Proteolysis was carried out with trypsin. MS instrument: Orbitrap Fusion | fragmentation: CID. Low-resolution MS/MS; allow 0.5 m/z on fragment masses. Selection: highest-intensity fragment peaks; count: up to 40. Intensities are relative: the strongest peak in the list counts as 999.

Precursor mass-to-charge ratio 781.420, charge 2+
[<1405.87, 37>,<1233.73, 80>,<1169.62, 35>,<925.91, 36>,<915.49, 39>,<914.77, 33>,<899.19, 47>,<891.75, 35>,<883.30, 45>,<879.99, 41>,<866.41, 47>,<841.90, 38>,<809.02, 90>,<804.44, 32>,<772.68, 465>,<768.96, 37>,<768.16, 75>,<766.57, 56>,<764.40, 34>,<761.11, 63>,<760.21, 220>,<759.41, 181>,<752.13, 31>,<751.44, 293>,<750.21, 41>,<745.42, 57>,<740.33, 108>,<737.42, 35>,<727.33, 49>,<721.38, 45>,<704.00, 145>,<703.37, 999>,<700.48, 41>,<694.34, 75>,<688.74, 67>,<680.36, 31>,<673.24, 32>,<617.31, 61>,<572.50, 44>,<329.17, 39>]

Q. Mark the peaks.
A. 329.17 = y3 +PGR | 572.50 = y5 +SR | 1169.62 = y10 | 703.37 = b3 +(+229.16)-YFY | 804.44 = b4 +T | 891.75 = b5 +S | 1233.73 = b8 +VSR | 740.33 = y7-H2O | 772.68 = parent-H2O 2+

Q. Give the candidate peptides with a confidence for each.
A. (+229.16)-YFYTSVSRPGR (secure, 99%)

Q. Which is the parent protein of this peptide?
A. HLA class I histocompatibility antigen, B alpha chain (HLA-B, P01889), residues 31 to 41.

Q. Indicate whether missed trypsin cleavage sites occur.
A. No missed sites.